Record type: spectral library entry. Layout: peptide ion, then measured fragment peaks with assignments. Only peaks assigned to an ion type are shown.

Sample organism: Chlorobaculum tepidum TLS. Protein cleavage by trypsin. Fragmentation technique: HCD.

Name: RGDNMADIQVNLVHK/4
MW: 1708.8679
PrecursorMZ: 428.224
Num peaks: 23
266.161 171 y2-H2O
284.172 302 y2
300.156 67 internal-ADI
312.130 29 b3-NH3
327.203 70 internal-VNL
329.157 334 b3
383.241 80 y3
410.739 54 y7-NH3++
415.205 77 a4
426.173 94 b4-NH3
443.200 999 b4
455.263 29 internal-IQVN
464.263 34 internal-NLVH
496.324 55 y4
546.246 214 a5
574.240 225 b5
593.341 35 y5-NH3
610.368 120 y5
709.435 184 y6
743.278 41 b7-NH3
760.302 37 b7
820.470 112 y7-NH3
837.493 99 y7
Confidence: 99%

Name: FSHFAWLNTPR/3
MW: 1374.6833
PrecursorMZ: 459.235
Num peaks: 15
207.112 123 a2
255.145 236 y2-NH3
272.172 391 y2
354.156 126 b3-H2O
372.167 333 b3
373.219 235 y3
469.252 283 y4-H2O
470.237 327 y4-NH3
487.262 999 y4
582.340 98 y5-H2O
583.319 131 y5-NH3
590.273 350 b5
600.347 214 y5
748.360 138 a6
776.354 150 b6
Confidence: 99%

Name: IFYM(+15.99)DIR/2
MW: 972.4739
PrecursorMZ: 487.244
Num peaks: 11
233.165 838 a2
261.160 165 b2
271.177 66 y2-NH3
288.203 999 y2
403.230 105 y3
426.133 54 internal-YM(+15.99)D
550.266 243 y4
649.330 896 y5-CH4SO
713.328 582 y5
796.396 551 y6-CH4SO
860.393 323 y6
Confidence: 99%

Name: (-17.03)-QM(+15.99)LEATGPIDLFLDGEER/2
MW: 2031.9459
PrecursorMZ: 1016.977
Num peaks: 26
195.076 176 b2-CH4SO
215.139 142 internal-LE-CO
243.134 450 internal-LE
259.075 762 b2
268.166 150 internal-GPI
304.162 350 y2
314.170 155 internal-LEA
326.171 171 internal-PID
344.163 330 a3
372.159 692 b3
383.193 129 internal-GPID
473.203 102 y4-NH3
490.225 999 y4
501.201 429 b4
605.257 143 y5
655.272 115 b6-H2O
673.282 110 b6
712.296 143 b7-H2O
718.336 305 y6
865.404 405 y7
978.487 682 y8
1093.514 478 y9
1303.650 685 y11
1360.674 838 y12
1461.723 612 y13
1532.757 168 y14
Confidence: 99%